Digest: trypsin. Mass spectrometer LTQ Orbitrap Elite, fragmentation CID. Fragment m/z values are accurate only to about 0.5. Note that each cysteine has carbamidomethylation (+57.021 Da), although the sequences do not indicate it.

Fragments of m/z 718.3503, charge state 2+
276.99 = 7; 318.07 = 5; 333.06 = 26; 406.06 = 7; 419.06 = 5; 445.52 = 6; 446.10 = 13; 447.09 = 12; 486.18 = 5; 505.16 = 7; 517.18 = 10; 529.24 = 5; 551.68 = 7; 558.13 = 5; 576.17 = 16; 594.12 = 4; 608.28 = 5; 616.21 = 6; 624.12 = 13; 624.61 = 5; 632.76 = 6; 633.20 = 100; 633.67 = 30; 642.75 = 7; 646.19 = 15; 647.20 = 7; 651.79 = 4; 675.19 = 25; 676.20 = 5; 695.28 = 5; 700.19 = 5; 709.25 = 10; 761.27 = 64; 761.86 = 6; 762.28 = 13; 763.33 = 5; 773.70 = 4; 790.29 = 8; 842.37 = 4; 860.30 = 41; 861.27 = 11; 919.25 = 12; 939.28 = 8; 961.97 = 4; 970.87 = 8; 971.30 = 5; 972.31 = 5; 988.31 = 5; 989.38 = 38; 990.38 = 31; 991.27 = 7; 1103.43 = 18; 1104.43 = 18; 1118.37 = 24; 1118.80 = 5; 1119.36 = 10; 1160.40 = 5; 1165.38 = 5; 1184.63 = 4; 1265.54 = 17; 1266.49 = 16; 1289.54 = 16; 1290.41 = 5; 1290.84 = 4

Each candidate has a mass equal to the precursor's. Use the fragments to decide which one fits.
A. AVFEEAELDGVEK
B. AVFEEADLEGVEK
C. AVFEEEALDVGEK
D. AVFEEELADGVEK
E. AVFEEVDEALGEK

E fits best.

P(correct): 99%
Peaks accounted for: [(318.07, "b3"), (333.06, "y3"), (419.06, "a4"), (446.10, "y4"), (447.09, "b4"), (517.18, "y5"), (558.13, "b5-H2O"), (576.17, "b5"), (633.20, "y11++"), (646.19, "y6"), (675.19, "b6"), (676.20, "b6 M+1"), (709.25, "p-H2O++"), (761.27, "y7"), (790.29, "b7"), (842.37, "y8-H2O"), (860.30, "y8"), (861.27, "y8 M+1"), (919.25, "b8"), (971.30, "y9-H2O"), (989.38, "y9"), (1103.43, "b10"), (1118.37, "y10"), (1160.40, "b11"), (1265.54, "y11"), (1266.49, "y11 M+1"), (1289.54, "b12"), (1290.41, "b12 M+1")]